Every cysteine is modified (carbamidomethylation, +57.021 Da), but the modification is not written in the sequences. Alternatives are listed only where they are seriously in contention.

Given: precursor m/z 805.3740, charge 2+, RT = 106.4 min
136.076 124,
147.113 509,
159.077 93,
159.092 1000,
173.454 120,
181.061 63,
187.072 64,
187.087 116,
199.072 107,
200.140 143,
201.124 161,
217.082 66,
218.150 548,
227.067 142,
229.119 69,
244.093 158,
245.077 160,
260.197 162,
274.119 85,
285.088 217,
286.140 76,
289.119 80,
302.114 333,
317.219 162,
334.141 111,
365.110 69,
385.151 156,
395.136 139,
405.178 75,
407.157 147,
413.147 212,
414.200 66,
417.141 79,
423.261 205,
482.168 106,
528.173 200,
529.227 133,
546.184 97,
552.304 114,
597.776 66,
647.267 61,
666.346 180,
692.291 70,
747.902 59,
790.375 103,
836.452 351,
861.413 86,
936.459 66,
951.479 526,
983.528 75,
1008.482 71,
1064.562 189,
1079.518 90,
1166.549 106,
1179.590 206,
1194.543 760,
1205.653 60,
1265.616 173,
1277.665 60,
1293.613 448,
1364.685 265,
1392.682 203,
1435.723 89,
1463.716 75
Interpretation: EDWDIDGLNEYLK, firm, 99%
Modifications: none
Elemental formula: C72H104N16O26
Mass error: +1.7 ppm
Backbone bonds with an ion: 10 of 12
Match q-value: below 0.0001
From protein: Protein translocase subunit SecA (secA, Q8RI93)
Neutral mass: 1608.733 Da
Residues the ladder does not order: E1-D2, G7-L8
Identified fragments:
- 159.092: imm W
- 951.479: y8
- 147.113: y1
- 836.452: y7
- 302.114: internal-DW
- 413.147: b3-H2O
- 1179.590: y10
- 423.261: y3
- 528.173: b4-H2O
- 1064.562: y9
- 666.346: y5
- 260.197: y2
- 201.124: internal-DI-CO
- 245.077: b2
- 244.093: internal-NE
- 407.157: internal-NEY
- 227.067: b2-H2O
- 136.076: imm Y
- 552.304: y4
- 546.184: b4
- 274.119: internal-DW-CO
- 417.141: internal-DWD
- 286.140: internal-IDG
- 229.119: internal-DI
- 217.082: a2
- 414.200: internal-GLNE

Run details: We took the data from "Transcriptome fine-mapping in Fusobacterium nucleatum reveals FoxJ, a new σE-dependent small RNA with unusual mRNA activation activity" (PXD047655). The biological material was derived from Fusobacterium nucleatum subsp. nucleatum ATCC 23726. Sample conditions: strain: ATCC 23726; material: cells; genome: NZ_CP028109.1. Proteins were proteolysed with trypsin. The measurements used Orbitrap Fusion as the mass spectrometer and HCD for fragmentation.